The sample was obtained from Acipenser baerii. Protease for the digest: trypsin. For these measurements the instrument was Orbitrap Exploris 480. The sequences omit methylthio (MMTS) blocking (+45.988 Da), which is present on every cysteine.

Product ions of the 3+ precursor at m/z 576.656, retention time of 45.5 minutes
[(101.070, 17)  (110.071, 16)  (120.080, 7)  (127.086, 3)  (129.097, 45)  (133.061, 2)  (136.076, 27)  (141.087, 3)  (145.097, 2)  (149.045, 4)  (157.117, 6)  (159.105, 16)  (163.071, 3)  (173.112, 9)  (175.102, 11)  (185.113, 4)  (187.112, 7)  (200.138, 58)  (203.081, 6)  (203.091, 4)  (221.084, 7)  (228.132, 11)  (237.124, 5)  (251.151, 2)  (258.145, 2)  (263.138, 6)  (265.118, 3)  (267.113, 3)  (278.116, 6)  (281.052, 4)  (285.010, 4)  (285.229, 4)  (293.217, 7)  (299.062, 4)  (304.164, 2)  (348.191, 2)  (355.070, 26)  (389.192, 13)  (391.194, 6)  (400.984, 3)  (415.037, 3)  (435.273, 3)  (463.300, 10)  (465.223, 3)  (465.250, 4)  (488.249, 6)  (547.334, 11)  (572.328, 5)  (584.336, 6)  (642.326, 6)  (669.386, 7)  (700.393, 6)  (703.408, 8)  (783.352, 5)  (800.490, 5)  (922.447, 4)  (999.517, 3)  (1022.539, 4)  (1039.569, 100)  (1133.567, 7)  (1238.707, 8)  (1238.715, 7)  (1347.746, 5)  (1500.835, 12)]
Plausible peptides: {"NLYVAKPEIQHLFR": 0.99}
Matched intensity: 49%; Bond coverage: 8 of 13; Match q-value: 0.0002; Precursor neutral mass: 1726.946 Da; Order not shown by the fragments: N1-L2, P7-I9, L12-R14
Ions assigned: 101.070 immonium Q | 110.071 immonium H | 120.080 immonium F | 136.076 immonium Y | 200.138 a2 | 228.132 b2 | 251.151 int. HL | 263.138 int. YV | 391.194 b3 | 435.273 y3 | 572.328 y4 | 584.336 y9++ | 669.386 y11++ | 700.393 y5 | 1022.539 y8-NH3 | 1039.569 y8 | 1238.707 y10 | 1500.835 y12